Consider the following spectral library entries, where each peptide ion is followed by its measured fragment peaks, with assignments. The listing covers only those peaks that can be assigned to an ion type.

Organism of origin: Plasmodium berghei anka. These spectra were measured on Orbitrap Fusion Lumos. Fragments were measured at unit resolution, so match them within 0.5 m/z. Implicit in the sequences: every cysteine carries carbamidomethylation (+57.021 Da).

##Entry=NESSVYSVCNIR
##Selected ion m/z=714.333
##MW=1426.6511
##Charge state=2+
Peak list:
136.0,23 = immonium Y;175.1,16 = y1;216.2,29 = a2;226.1,20 = b2-H2O;244.2,47 = b2;313.1,13 = b3-H2O;
331.2,10 = b3;385.1,8 = y3-NH3;400.1,18 = b4-H2O;402.2,7 = y3;499.2,11 = b5-H2O;545.2,7 = y4-NH3;
562.3,17 = y4;661.3,20 = y5;662.3,10 = y5 isotope;748.3,48 = y6;911.4,100 = y7;912.4,26 = y7 isotope;
1010.4,26 = y8;1011.5,8 = y8 isotope;1097.5,36 = y9;1098.5,12 = y9 isotope;1184.5,64 = y10;1185.5,20 = y10 isotope
//
Reliability: 99%